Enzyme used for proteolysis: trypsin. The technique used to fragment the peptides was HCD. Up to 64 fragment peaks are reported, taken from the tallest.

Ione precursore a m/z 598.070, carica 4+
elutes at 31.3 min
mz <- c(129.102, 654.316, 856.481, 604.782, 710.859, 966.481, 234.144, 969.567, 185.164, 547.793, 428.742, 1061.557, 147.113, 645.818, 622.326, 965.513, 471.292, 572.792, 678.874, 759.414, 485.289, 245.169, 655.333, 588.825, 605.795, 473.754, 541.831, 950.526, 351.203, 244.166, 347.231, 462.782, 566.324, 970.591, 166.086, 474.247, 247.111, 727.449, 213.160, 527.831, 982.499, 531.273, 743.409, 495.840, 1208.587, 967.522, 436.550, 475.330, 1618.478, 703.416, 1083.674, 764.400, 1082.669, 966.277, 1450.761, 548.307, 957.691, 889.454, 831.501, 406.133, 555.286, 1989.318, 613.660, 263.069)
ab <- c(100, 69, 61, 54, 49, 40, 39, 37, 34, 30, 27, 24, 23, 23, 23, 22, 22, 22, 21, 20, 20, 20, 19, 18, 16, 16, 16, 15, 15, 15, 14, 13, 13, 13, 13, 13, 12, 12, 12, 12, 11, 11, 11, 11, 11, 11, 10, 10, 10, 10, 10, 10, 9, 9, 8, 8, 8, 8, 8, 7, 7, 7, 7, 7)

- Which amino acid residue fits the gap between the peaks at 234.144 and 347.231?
  Observed difference: 113.087. Matching residue: leucine or isoleucine (L/I). Residue mass: 113.084.

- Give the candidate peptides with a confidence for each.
  IKKLEDEILVM[Oxidation]DDQNNKLSK
P(correct): 0.99
Other possibilities: none found

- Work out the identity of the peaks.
  147.11 = y1; 234.14 = y2; 347.23 = y3; 475.33 = y4; 703.42 = y6; 473.75 = y8²⁺; 531.27 = y9²⁺; 1208.59 = y10; 604.78 = y10²⁺; 654.32 = y11²⁺; 436.55 = y11³⁺; 710.86 = y12²⁺; 474.25 = y12³⁺; 889.45 = y15²⁺; 759.41 = y19³⁺; 727.45 = b6; 856.48 = b7; 428.74 = b7²⁺; 969.57 = b8; 485.29 = b8²⁺; 1082.67 = b9; 541.83 = b9²⁺; 129.10 = y1-H2O; 622.33 = y11-CH4SO²⁺; 645.82 = y11-NH3²⁺; 1083.67 = b9 13C

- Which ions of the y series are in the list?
  y1, y2, y3, y4, y6, y8, y9, y10, y11, y12, y15 and y19.

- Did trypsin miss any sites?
  Cleavage did not occur after K2, K3 and K17; the total is 3.